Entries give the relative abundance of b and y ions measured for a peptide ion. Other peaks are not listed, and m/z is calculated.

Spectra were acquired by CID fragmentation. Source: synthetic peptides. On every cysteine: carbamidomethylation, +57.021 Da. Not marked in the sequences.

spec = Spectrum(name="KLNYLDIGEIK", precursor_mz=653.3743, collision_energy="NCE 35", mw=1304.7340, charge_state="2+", mass_to_charge=np.array([242.186, 260.197, 316.692, 356.229, 374.205, 389.239, 394.232, 446.261, 459.258, 519.293, 523.779, 532.785, 559.345, 589.327, 632.377, 674.372, 747.404, 787.456, 860.488, 917.509, 950.519, 1046.552, 1064.562, 1159.636, 1177.646]), I=np.array([8.23, 22.88, 0.08, 2.18, 0.59, 1.55, 0.17, 10.48, 1.65, 5.72, 1.39, 0.24, 100.00, 1.72, 10.49, 21.06, 88.82, 31.67, 12.56, 3.45, 24.61, 69.34, 67.33, 23.50, 54.88]), annotation=["b2", "y2", "b5²⁺", "b3", "b6²⁺", "y3", "y7²⁺", "y4", "b8²⁺", "b4", "b9²⁺", "y9²⁺", "y5", "y10²⁺", "b5", "y6", "b6", "y7", "b7", "b8", "y8", "b9", "y9", "b10", "y10"])

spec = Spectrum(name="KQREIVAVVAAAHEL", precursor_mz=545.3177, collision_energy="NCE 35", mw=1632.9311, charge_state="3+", mass_to_charge=np.array([235.124, 257.161, 261.145, 271.656, 306.161, 328.198, 355.695, 377.732, 398.203, 405.229, 413.251, 413.262, 462.785, 469.241, 490.282, 512.319, 540.278, 546.824, 547.838, 583.356, 611.315, 611.346, 618.875, 655.389, 687.404, 689.396, 710.383, 751.926, 753.425, 754.457, 809.452, 825.494, 880.489, 924.562, 979.557, 1023.631, 1092.641, 1094.668, 1165.705, 1236.742]), I=np.array([0.20, 0.45, 2.78, 1.43, 1.80, 3.29, 8.98, 18.72, 20.54, 10.19, 42.90, 42.90, 100.00, 21.55, 2.67, 75.57, 0.77, 0.02, 1.86, 18.37, 83.08, 83.08, 17.06, 4.55, 35.50, 2.70, 56.63, 10.62, 16.13, 14.08, 14.18, 13.30, 10.63, 15.03, 1.15, 0.76, 0.10, 0.08, 0.09, 1.02]), annotation=["y4²⁺", "b2", "y2", "b4²⁺", "y6²⁺", "b5²⁺", "y7²⁺", "b6²⁺", "y3", "y8²⁺", "b7²⁺", "b3", "b8²⁺", "y4", "y10²⁺", "b9²⁺", "y5", "y11²⁺", "b10²⁺", "b11²⁺", "y6", "y12²⁺", "b12²⁺", "b5", "b13²⁺", "y13²⁺", "y7", "b14²⁺", "y14²⁺", "b6", "y8", "b7", "y9", "b8", "y10", "b9", "y11", "b10", "b11", "b12"])

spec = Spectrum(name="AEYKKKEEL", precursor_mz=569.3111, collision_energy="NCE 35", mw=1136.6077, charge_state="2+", mass_to_charge=np.array([201.087, 246.626, 261.145, 323.692, 364.150, 374.721, 390.187, 439.243, 469.271, 492.245, 503.764, 518.282, 533.793, 620.340, 646.377, 748.435, 774.472, 877.478, 937.535]), I=np.array([6.87, 0.97, 1.12, 1.92, 7.35, 0.64, 1.31, 4.50, 100.00, 14.40, 46.80, 7.18, 12.27, 2.49, 26.88, 6.41, 17.15, 5.47, 17.64]), annotation=["b2", "b4²⁺", "y2", "y5²⁺", "b3", "b6²⁺", "y3", "b7²⁺", "y7²⁺", "b4", "b8²⁺", "y4", "y8²⁺", "b5", "y5", "b6", "y6", "b7", "y7"])

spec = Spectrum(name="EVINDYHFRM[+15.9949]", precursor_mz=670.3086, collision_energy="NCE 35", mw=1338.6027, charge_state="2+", mass_to_charge=np.array([229.118, 322.154, 342.202, 385.176, 436.201, 442.690, 456.245, 469.223, 499.711, 556.253, 571.272, 587.786, 606.282, 734.336, 769.345, 871.394, 884.372, 998.415, 1018.463, 1111.499, 1174.564, 1210.567]), I=np.array([9.48, 18.75, 3.62, 5.63, 0.29, 5.38, 2.44, 49.85, 39.11, 100.00, 8.89, 48.85, 76.81, 3.60, 39.38, 21.15, 24.60, 38.67, 12.11, 13.70, 3.57, 0.03]), annotation=["b2", "y2", "b3", "y5²⁺", "b7²⁺", "y6²⁺", "b4", "y3", "y7²⁺", "y8²⁺", "b5", "b9²⁺", "y4", "b6", "y5", "b7", "y6", "y7", "b8", "y8", "b9", "y9"])